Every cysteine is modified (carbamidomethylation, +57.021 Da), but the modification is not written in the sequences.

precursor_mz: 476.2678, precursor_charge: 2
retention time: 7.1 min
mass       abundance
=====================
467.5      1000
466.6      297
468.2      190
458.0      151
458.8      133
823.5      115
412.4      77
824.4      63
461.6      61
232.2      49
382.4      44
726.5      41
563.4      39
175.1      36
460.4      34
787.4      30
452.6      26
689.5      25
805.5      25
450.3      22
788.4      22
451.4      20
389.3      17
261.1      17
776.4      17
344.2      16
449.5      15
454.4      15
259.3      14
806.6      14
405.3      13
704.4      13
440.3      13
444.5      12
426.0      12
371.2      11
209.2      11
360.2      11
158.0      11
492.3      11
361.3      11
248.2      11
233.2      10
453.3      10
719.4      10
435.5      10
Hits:
1. KPYPFATK, 0.99
Chemical formula: C47H70N10O11
Calculated monoisotopic mass: 950.5226 Da
Explained intensity: 49%
Bonds covered: 3 of 7
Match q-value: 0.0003
Protein's organism: Trypanosoma brucei
Neutral mass: 950.521 Da
Order taken from the database: P4-K8
Fragment ions: 563.4 y5, 726.5 y6, 823.5 y7, 412.4 y7^2, 787.4 b7-H2O, 467.5 precursor-H2O^2, 824.4 y7 iso1

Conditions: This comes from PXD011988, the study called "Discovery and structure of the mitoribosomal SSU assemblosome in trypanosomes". The sample analysed here came from Trypanosoma brucei brucei TREU927. Affinity-purified small subunit assembly intermediate of the Trypanosoma brucei mitochondrial ribosome was analysed by LC-MS/MS to inventory mitoribosomal proteins and maturation factors. The inventory supported a cryo-EM structure. No comparison groups are designed. Sample conditions: strain: TREU927; material: affinity-purified mitoribosomal small subunit assembly intermediate. Digestion of the proteins employed trypsin. Data acquired on LTQ Orbitrap Elite. Fragment tolerance: 0.5 m/z.